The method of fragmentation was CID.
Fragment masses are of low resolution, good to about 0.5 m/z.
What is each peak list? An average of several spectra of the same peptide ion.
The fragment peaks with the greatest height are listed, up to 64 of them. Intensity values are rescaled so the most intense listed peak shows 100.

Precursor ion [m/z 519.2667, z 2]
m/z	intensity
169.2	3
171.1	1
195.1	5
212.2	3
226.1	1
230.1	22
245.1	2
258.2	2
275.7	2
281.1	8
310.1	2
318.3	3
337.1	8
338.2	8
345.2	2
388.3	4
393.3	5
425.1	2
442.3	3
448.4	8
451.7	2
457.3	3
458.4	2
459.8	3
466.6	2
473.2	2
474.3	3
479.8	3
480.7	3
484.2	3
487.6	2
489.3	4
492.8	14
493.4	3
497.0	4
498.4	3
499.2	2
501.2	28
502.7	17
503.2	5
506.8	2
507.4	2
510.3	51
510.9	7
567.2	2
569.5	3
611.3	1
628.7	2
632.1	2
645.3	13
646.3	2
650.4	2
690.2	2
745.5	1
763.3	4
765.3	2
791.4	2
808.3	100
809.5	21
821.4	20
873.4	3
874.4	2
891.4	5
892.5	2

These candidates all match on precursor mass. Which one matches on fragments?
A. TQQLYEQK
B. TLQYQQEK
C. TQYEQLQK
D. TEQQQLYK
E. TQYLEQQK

The answer is C. Matched b and y ion counts: 5 for A, 2 for B, 9 for C, 4 for D and 6 for E.

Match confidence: 99%
Peak annotations: 212.2 b2-18, 230.1 b2, 388.3 y3, 393.3 b3, 510.3 prec-18(2+), 645.3 y5, 646.3 y5 isotope, 763.3 b6, 791.4 y6-17, 808.3 y6, 873.4 b7-18, 891.4 b7, 892.5 b7 isotope